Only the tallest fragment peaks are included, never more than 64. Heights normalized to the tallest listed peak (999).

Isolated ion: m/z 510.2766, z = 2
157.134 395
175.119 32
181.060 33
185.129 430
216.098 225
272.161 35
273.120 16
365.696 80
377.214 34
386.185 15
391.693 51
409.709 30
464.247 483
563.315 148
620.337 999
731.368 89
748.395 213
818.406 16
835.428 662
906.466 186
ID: LASQGVSTTR
Assignment confidence: secure
Mods: none
Molecular formula: C41H74N14O16
Monoisotopic mass: 1018.5407 Da
Mass error: -2.0 ppm
Matched intensity: 98%
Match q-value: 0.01
Cleavage: one end was not made by the enzyme
Interpreted peaks: 157.134 a2 | 175.119 y1 | 185.129 b2 | 216.098 int. SQ | 272.161 b3 | 273.120 int. SQG | 365.696 y7-H2O 2+ | 377.214 y3 | 409.709 y8-NH3 2+ | 464.247 y4 | 563.315 y5 | 620.337 y6 | 731.368 y7-NH3 | 748.395 y7 | 818.406 y8-NH3 | 835.428 y8 | 906.466 y9

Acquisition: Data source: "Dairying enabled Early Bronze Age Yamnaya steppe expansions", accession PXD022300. Conditions of this sample: organism: Homo sapiens; material: dental calculus (ancient). Digested with trypsin. For these measurements the instrument was Q Exactive HF.